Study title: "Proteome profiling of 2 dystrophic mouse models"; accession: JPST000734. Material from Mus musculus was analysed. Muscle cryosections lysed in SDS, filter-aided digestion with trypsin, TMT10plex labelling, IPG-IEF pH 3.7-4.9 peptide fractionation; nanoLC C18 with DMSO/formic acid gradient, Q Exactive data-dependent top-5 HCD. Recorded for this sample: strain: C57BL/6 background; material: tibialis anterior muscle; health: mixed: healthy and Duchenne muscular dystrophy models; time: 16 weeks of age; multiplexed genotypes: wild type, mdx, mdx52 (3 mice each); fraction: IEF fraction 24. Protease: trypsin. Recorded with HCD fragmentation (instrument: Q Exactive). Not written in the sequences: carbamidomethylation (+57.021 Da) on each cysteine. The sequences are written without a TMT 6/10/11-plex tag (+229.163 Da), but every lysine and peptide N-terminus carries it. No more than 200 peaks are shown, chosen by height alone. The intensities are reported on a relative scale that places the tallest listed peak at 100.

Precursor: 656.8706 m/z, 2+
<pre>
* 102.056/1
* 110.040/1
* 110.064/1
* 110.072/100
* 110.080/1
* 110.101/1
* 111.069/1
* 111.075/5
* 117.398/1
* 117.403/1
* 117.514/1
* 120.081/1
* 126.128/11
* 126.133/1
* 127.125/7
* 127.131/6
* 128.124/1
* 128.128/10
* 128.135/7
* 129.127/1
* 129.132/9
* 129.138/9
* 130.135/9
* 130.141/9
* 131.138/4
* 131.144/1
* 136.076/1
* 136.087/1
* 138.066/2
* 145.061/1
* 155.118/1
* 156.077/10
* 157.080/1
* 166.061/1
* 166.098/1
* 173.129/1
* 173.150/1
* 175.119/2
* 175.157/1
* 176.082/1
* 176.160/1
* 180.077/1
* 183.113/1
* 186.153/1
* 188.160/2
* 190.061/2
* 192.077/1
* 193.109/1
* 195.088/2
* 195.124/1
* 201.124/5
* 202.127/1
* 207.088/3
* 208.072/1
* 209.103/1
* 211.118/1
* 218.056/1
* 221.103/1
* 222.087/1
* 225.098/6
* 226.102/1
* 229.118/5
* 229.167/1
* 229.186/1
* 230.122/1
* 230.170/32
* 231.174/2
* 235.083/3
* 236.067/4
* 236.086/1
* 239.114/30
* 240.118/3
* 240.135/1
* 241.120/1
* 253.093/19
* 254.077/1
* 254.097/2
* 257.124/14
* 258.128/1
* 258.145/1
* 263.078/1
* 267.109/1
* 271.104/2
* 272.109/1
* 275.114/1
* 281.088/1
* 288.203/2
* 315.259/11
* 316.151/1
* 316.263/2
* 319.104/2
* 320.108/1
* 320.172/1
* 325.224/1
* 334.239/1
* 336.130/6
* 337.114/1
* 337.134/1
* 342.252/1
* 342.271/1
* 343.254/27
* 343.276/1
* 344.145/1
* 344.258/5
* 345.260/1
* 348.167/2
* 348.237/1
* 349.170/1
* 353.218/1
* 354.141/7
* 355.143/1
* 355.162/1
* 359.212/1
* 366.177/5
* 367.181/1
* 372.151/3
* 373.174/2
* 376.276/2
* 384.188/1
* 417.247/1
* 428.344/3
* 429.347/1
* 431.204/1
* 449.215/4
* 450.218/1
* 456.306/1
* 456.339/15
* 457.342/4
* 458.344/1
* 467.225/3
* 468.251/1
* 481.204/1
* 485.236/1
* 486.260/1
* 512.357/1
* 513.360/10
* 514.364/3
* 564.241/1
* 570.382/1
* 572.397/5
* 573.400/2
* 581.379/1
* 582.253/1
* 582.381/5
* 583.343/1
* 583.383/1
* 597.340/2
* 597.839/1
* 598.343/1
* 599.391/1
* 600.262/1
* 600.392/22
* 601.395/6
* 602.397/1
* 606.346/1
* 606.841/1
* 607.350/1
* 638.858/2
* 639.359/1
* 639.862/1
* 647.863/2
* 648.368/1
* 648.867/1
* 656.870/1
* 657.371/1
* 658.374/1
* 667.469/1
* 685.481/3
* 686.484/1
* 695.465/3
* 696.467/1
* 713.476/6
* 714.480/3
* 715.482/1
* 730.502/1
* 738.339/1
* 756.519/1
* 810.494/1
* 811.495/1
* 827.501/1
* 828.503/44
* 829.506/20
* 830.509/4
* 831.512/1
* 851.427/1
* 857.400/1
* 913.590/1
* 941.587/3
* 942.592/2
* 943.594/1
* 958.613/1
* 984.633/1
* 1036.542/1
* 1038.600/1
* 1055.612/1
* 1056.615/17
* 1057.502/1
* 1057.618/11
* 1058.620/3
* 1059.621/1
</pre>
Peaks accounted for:
257.124  y2 +HT
372.151  y3 +D
485.236  y4 +I
600.262  y5 +D
857.400  y8 +GSI
343.254  b1 +L
456.339  b2 +L
513.360  b3 +G
600.392  b4 +S
713.476  b5 +I
828.503  b6 +D
941.587  b7 +I
1056.615  b8 +D
597.340  b9^2 +H
102.056  y1-H2O
239.114  y2-H2O
354.141  y3-H2O
467.225  y4-H2O
582.253  y5-H2O
582.381  b4-H2O
695.465  b5-H2O
810.494  b6-H2O
1038.600  b8-H2O
315.259  a1
428.344  a2
572.397  a4
685.481  a5
913.590  a7
647.863  p-H2O^2
656.870  p^2
145.061  int. GS
173.129  int. SI-CO
183.113  int. SI-H2O
201.124  int. SI
225.098  int. DH-CO
229.118  int. ID
240.135  int. LGS-H2O
253.093  int. DH
258.145  int. LGS
316.151  int. SID
344.145  int. DID
366.177  int. IDH
373.174  int. GSID
481.204  int. DIDH
110.072  imm H
230.170  whole tag
126.128  tag reporter
126.133  tag reporter
127.125  tag reporter
127.131  tag reporter
128.124  tag reporter
128.128  tag reporter
128.135  tag reporter
129.127  tag reporter
129.132  tag reporter
129.138  tag reporter
130.135  tag reporter
130.141  tag reporter
131.138  tag reporter
131.144  tag reporter
202.127  int. SI M+1
226.102  int. DH-CO M+1
230.122  int. ID M+1
231.174  whole tag M+1
240.118  y2-H2O M+1
241.120  y2-H2O M+2
254.097  int. DH M+1
258.128  y2 M+1
316.263  a1 M+1
344.258  b1 M+1
345.260  b1 M+2
355.143  y3-H2O M+1
367.181  int. IDH M+1
429.347  a2 M+1
457.342  b2 M+1
458.344  b2 M+2
514.364  b3 M+1
573.400  a4 M+1
583.383  b4-H2O M+1
597.839  b9^2 M+1
598.343  b9^2 M+2
601.395  b4 M+1
602.397  b4 M+2
648.368  p-H2O^2 M+1
648.867  p-H2O^2 M+2
657.371  p^2 M+1
686.484  a5 M+1
696.467  b5-H2O M+1
714.480  b5 M+1
715.482  b5 M+2
811.495  b6-H2O M+1
829.506  b6 M+1
830.509  b6 M+2
831.512  b6 M+3
942.592  b7 M+1
943.594  b7 M+2
1057.618  b8 M+1
1058.620  b8 M+2
1059.621  b8 M+3
Rank 1: LLGSIDIDHT
P(correct): 0.50
Alternatives: LLGSLDIDHT (prob. 0.50)
The sequence fits with Ile and with Leu.
Precursor neutral mass: 1311.727 Da